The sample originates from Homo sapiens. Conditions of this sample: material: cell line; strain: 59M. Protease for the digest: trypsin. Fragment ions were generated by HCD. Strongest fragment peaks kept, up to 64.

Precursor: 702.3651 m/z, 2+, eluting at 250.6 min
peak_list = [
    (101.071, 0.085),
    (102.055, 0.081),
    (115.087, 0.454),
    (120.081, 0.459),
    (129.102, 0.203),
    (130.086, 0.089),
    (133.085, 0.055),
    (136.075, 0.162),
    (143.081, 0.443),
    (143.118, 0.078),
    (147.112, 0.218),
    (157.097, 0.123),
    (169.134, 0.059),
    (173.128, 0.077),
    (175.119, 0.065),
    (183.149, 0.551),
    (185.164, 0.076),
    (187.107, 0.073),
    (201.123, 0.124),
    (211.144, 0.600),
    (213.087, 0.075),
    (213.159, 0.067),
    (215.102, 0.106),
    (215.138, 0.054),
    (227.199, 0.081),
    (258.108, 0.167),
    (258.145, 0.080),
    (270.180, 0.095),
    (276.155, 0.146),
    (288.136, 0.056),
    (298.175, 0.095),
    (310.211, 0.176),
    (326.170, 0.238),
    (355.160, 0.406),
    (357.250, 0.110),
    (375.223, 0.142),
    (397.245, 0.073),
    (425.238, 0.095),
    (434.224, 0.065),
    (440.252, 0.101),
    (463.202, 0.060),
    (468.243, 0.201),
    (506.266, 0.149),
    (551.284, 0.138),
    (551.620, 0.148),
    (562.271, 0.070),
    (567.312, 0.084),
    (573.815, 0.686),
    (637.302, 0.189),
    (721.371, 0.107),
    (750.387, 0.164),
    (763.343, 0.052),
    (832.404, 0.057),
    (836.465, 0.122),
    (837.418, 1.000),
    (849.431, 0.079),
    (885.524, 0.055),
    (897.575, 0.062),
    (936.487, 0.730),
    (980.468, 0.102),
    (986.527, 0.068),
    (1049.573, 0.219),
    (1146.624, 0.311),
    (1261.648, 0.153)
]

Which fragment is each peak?
147.112: y1
276.155: y2
375.223: y3
506.266: y4
637.302: y5
750.387: y6
837.418: y7
936.487: y8
1049.573: y9
1146.624: y10
573.815: y10 2+
1261.648: y11
143.081: b1
258.108: b2
355.160: b3
468.243: b4
567.312: b5
129.102: y1-H2O
130.086: y1-NH3
258.145: y2-H2O
115.087: a1
440.252: a4
173.128: int SL-CO
183.149: int PL-CO
185.164: int LV-CO
187.107: int VS
201.123: int SL
211.144: int PL
213.087: int DP
213.159: int LV
310.211: int PLV
326.170: int DPL
397.245: int PLVS
425.238: int DPLV
463.202: int SLMM
102.055: immonium E

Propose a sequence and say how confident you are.
[Carbamyl]-VDPLVSLMMVEK
Probability correct: 0.99